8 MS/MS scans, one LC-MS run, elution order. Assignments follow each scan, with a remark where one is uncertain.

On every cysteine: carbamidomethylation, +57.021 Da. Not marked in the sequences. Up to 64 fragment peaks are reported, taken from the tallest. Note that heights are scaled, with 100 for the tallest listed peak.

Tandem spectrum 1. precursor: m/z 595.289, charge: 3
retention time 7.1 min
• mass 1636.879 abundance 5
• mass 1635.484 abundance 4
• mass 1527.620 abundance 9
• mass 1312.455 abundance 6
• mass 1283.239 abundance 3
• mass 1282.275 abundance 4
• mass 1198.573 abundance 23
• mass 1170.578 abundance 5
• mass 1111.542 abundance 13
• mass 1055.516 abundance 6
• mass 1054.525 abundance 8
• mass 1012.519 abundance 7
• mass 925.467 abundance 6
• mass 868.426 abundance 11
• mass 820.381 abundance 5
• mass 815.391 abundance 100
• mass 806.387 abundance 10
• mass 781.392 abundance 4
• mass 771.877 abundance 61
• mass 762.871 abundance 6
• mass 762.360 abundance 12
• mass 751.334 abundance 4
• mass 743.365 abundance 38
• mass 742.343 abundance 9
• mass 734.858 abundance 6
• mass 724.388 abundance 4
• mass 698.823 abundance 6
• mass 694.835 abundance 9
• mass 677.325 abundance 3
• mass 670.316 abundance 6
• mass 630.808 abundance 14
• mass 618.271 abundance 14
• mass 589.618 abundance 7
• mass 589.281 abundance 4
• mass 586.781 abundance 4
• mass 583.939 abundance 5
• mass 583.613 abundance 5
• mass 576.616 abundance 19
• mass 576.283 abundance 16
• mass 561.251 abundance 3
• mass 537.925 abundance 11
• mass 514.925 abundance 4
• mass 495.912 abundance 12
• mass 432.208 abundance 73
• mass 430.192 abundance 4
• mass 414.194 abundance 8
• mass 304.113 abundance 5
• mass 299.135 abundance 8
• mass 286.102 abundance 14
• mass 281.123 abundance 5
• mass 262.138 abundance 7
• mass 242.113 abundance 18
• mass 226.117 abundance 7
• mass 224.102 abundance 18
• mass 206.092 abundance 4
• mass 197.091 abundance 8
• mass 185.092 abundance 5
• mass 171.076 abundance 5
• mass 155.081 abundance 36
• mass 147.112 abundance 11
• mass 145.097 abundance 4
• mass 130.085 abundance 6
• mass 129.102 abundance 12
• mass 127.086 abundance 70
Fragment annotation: nothing assigned
What it could be: unidentified

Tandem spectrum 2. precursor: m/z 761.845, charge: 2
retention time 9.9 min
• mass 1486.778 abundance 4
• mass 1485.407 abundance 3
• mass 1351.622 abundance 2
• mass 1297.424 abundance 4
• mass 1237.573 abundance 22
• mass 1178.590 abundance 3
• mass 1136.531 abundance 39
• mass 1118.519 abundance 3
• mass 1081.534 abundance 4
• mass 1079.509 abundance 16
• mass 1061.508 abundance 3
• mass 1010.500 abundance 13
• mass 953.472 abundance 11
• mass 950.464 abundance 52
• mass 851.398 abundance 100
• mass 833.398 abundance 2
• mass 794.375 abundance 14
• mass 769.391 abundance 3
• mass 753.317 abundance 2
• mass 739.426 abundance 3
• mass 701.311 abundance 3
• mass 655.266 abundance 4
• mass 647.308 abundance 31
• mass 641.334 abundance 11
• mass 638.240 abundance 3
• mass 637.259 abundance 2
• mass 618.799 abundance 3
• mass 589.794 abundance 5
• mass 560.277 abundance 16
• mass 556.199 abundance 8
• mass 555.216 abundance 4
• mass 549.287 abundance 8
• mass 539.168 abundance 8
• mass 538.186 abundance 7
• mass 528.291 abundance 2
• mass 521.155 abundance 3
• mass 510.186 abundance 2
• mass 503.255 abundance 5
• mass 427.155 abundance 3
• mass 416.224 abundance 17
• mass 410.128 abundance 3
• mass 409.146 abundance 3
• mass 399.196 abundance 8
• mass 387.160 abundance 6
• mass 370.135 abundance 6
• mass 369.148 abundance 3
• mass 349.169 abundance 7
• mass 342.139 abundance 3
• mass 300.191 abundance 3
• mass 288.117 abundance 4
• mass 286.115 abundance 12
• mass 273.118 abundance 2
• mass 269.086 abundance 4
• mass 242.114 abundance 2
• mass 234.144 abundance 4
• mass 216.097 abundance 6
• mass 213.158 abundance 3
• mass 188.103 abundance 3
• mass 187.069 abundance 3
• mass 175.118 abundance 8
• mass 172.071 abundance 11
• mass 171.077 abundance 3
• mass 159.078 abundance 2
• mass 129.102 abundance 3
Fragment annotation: y9 (851.398), y10 (950.464), y12 (1136.531), y7 (647.308), y13 (1237.573), y4 (416.224), y11 (1079.509), y6 (560.277), y8 (794.375), b3 (286.115), b2 (172.071), b6-NH3 (556.199), y4-NH3 (399.196), y1 (175.118), b4 (387.160), b4-NH3 (370.135), internal NT (216.097), y5 (503.255), b3-NH3 (269.086), b6-H2O (555.216), b7-NH3 (655.266), internal TGE (288.117), internal P[+15.9949]G (171.077), b4-H2O (369.148), b5-NH3 (427.155), y12-H2O (1118.519), internal GE (187.069), internal NT-CO (188.103), internal P[+15.9949]GA (242.114), y14 (1351.622), internal GNT (273.118)
What it could be:
#1 NGNTGEVGFSGSP[+15.9949]GAR (leaning, 70%)
#2 anything else (doubtful, 30%)

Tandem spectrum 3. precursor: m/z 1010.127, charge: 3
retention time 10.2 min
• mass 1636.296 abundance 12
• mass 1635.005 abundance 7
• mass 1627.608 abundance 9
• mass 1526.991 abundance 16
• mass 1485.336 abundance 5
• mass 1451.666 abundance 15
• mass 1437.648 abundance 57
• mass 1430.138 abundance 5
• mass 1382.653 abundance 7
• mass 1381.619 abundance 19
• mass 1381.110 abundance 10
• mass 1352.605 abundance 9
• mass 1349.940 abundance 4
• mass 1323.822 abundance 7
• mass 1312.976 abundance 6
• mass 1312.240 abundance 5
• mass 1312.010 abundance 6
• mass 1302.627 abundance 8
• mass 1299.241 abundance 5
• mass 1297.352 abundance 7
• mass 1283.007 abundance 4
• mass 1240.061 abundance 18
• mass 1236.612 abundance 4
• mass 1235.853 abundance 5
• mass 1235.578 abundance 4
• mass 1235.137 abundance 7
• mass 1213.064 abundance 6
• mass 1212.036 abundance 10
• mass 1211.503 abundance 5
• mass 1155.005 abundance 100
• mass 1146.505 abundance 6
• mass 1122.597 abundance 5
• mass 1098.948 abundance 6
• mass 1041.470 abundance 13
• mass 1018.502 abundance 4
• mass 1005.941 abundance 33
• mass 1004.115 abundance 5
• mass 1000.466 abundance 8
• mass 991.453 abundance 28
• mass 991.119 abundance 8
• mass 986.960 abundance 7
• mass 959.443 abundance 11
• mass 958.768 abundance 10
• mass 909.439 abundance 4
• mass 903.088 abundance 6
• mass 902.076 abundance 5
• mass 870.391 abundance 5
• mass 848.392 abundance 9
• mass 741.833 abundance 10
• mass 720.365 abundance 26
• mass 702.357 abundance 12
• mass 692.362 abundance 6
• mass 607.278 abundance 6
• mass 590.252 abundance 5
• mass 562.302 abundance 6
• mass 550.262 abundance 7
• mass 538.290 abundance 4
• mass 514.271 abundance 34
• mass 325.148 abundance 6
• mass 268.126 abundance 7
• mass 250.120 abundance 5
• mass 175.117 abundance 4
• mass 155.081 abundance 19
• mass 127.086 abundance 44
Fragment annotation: y24++ (1155.005), y30++ (1437.648), a2 (127.086), y5 (514.271), y21++ (1005.941), y31+++ M+1 (991.453), b8 (720.365), b2 (155.081), y29++ M+1 (1381.619), y26++ (1240.061), y11 (1041.470), b8-H2O (702.357), y15++ (741.833), y29++ (1381.110), y30+++ (958.768), y28++ (1352.605), y31+++ (991.119), b11-H2O (1000.466), b6 (550.262), b3 (268.126), b4 (325.148), b7 (607.278), y24-NH3++ (1146.505), y9 (870.391), b7-NH3 (590.252), precursor-H2O+++ (1004.115), b3-H2O (250.120), b11 (1018.502), y1 (175.117)
What it could be:
#1 GPP[+15.9949]GPQGLP[+15.9949]GQP[+15.9949]GTAGEP[+15.9949]GRDGNPGSDGQPGR (tentative, 40%)
#2 anything else (tentative, 60%)

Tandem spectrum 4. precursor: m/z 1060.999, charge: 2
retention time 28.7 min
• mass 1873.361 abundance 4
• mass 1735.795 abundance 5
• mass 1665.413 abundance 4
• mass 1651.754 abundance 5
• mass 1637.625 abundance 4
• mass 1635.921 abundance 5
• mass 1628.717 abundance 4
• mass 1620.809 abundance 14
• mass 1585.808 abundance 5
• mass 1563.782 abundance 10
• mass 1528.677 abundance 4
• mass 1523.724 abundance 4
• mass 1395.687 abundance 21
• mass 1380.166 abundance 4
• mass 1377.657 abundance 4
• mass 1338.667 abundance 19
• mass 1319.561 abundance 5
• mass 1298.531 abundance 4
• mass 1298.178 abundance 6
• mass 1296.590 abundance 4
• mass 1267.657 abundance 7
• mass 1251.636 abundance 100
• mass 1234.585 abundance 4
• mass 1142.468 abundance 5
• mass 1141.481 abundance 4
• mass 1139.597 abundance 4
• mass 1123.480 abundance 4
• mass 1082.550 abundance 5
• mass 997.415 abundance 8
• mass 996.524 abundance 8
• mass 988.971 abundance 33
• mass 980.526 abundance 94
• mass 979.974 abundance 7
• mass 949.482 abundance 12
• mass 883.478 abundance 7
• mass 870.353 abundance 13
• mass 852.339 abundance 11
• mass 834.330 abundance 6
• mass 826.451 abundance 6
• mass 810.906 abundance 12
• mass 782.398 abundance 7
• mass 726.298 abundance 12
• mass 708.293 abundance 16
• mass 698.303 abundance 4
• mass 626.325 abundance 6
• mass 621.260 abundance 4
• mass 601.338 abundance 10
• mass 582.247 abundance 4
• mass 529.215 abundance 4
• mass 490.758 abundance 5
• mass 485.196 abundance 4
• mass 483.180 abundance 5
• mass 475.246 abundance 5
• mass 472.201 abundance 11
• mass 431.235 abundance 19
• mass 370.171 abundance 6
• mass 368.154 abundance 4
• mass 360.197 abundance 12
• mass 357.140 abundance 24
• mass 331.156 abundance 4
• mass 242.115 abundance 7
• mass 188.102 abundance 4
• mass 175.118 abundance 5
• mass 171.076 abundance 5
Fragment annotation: y13 (1251.636), y10 (980.526), y22++ (988.971), internal P[+15.9949]GAD (357.140), y15 (1395.687), y14 (1338.667), y4 (431.235), b9-H2O (708.293), y18 (1620.809), b11 (870.353), b9 (726.298), y3 (360.197), y18++ (810.906), b11-H2O (852.339), y6 (601.338), y17 (1563.782), y9 (883.478), y22-H2O++ (979.974), y17++ (782.398), internal P[+15.9949]GA (242.115), y8 (826.451), y13++ (626.325), internal P[+15.9949]G (171.076), y1 (175.118), b6-H2O (483.180), b5-H2O (368.154), b14 (1141.481)
What it could be:
#1 GSP[+15.9949]GADGPAGSP[+15.9949]GTPGPQGIAGQR (leaning, 75%)
#2 anything else (doubtful, 25%)

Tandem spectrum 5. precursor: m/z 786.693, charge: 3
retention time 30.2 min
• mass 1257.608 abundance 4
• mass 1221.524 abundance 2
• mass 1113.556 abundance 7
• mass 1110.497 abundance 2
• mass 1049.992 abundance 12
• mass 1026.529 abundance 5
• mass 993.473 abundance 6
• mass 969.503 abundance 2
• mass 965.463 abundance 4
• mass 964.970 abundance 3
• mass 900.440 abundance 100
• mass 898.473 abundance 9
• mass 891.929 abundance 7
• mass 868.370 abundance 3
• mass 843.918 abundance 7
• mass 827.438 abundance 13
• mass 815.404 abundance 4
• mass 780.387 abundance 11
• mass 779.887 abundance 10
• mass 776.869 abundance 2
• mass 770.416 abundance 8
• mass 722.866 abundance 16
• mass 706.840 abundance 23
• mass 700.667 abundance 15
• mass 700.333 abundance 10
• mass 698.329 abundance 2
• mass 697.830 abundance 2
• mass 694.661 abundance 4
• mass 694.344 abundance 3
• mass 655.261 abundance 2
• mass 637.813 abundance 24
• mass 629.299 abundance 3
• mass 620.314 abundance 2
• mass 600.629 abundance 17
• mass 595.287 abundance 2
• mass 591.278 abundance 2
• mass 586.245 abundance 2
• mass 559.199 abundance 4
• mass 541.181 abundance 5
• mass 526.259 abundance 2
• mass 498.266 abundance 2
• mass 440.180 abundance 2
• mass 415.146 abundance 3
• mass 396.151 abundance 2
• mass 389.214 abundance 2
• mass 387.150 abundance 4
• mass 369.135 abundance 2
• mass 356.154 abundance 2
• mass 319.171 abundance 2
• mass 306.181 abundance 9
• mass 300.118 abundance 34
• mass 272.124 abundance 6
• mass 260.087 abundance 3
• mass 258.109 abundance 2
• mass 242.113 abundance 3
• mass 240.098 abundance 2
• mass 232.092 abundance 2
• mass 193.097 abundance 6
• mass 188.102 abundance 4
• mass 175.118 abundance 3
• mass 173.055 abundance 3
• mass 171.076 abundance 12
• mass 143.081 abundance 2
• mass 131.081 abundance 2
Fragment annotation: y19++ (900.440), internal P[+15.9949]GE (300.118), y13++ (637.813), y15++ (722.866), y22+++ M+1 (700.667), y22++ (1049.992), internal P[+15.9949]G (171.076), y16++ M+1 (780.387), y22+++ (700.333), y16++ (779.887), y19-NH3++ (891.929), y18++ (843.918), y21++ (993.473), y17++ (815.404), internal SP[+15.9949]GE (387.150), y20++ M+1 (965.463), b6 (559.199), b2 (173.055), y1 (175.118), y13-NH3++ (629.299), y20++ (964.970), b3 (260.087), internal P[+15.9949]GA (242.113), internal P[+15.9949]GANGL (526.259), internal GSP[+15.9949] (258.109), internal AA (143.081), y6 (620.314), internal GSP[+15.9949]-H2O (240.098), a3 (232.092), internal P[+15.9949]GAN (356.154)
What it could be:
#1 DGSP[+15.9949]GEP[+15.9949]GANGLP[+15.9949]GAAGERGPSGFR (leaning, 75%)
#2 anything else (doubtful, 25%)

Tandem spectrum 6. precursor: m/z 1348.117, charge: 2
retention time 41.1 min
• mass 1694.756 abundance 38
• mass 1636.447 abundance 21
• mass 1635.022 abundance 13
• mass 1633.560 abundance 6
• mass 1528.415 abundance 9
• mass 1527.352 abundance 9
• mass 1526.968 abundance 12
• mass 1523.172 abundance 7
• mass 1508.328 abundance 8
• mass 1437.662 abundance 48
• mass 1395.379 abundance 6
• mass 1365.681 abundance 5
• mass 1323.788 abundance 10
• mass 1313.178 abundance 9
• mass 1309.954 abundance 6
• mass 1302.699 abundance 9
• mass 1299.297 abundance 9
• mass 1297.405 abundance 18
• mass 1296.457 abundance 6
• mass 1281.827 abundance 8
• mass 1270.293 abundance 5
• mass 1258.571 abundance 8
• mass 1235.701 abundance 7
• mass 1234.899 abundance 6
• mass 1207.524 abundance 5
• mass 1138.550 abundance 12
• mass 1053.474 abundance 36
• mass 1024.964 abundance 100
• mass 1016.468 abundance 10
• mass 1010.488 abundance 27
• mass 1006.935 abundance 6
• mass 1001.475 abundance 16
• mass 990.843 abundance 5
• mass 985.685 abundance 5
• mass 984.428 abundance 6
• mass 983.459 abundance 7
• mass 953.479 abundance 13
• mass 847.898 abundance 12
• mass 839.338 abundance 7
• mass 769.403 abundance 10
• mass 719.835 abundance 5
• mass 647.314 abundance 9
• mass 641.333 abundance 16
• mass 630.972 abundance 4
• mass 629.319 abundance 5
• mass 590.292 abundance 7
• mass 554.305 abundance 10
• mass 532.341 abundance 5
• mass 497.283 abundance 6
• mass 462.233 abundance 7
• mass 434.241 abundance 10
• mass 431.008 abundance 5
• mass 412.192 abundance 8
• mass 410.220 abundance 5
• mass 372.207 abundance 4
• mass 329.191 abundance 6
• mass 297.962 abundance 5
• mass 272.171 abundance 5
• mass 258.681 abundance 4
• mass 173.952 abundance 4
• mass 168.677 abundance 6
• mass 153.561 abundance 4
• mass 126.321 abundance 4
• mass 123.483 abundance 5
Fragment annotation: y23++ (1024.964), y16 (1437.662), y19 (1694.756), y24++ (1053.474), y12 (1010.488), b11 (1001.475), y7 (641.333), y11 (953.479), y13 (1138.550), y19++ (847.898), y6 (554.305), a5 (434.241), y9 (769.403), y23-NH3++ (1016.468), b7 (647.314), b14 (1258.571), b5 (462.233), b11-H2O (983.459), b6 (590.292), y5 (497.283), b11-NH3 (984.428), y3 (329.191), y2 (272.171)
What it could be:
#1 GFSGLQGPP[+15.9949]GSP[+15.9949]GSP[+15.9949]GEQGPSGASGPAGPR (doubtful, 35%)
#2 anything else (leaning, 65%)

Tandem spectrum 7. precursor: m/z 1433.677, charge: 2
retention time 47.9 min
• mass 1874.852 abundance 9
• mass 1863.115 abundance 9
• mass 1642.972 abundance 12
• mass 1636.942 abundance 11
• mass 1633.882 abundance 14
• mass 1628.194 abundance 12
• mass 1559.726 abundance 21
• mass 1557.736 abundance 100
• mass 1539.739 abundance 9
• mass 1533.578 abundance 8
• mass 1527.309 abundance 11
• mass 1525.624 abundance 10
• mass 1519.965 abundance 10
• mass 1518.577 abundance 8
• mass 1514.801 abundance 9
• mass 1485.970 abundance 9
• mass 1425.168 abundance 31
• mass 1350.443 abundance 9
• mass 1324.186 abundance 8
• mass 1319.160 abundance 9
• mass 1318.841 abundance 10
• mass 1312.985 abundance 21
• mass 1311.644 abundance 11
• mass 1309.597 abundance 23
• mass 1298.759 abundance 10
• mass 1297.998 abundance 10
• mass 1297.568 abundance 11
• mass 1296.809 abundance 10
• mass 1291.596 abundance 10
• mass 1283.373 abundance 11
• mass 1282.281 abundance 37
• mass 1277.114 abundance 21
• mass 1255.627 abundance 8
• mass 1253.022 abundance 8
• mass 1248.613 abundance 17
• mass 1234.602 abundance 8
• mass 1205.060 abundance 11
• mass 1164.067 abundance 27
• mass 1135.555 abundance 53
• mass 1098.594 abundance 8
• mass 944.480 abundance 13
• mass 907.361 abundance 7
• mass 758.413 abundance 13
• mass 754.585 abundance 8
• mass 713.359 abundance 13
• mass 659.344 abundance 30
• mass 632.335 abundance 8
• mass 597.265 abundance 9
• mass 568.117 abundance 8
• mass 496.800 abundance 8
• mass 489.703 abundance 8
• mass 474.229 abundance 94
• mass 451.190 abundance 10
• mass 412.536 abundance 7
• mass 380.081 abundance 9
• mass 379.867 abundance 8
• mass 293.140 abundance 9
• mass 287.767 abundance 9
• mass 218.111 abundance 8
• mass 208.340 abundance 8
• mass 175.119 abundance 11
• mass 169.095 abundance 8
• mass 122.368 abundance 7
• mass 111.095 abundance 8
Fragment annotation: y16 (1557.736), y4 (474.229), y23++ (1135.555), precursor-NH3++ (1425.168), y6 (659.344), y24++ (1164.067), b14 (1309.597), b17-NH3 (1559.726), y9 (944.480), y7 (758.413), y1 (175.119), b14-H2O (1291.596), b5-H2O (451.190), y16-H2O (1539.739), b7 (597.265)
What it could be:
#1 GEQGPAGPP[+15.9949]GFQGLP[+15.9949]GPSGTTGEVGKP[+15.9949]GER (doubtful, 35%)
#2 anything else (leaning, 65%)

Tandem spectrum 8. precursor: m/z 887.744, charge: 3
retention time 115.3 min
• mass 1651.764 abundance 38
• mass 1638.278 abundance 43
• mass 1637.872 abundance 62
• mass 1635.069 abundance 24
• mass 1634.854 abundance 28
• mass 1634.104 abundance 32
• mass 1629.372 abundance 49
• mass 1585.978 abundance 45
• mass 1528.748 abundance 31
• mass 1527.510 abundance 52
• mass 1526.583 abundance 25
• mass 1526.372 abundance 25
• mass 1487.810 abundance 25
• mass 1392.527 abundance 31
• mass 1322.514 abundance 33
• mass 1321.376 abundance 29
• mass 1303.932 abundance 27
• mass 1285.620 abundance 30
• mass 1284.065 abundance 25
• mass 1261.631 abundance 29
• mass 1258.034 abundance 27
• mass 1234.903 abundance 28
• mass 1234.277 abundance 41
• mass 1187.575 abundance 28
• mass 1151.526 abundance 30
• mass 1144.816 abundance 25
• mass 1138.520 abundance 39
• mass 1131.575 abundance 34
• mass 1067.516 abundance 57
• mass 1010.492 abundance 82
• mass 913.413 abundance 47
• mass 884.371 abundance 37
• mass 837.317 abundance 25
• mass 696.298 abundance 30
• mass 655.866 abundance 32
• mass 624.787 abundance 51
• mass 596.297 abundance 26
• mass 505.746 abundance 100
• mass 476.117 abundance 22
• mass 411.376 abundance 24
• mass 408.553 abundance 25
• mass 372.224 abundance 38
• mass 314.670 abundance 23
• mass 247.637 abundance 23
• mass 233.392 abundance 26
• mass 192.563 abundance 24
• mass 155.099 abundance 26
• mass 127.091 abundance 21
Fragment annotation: y11++ (505.746), y11 (1010.492), y12 (1067.516), b14++ (624.787), b19 (1651.764), y4 (372.224), b10 (884.371), y14 (1285.620), b13 (1151.526)
What it could be:
#1 GAP[+15.9949]GDRGEAGPP[+15.9949]GPAGFAGPP[+15.9949]GADGQPGAK (doubtful, 30%)
#2 anything else (leaning, 70%)

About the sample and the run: Protein digestion was performed with trypsin. Tandem mass spectra were obtained on LTQ Orbitrap Velos.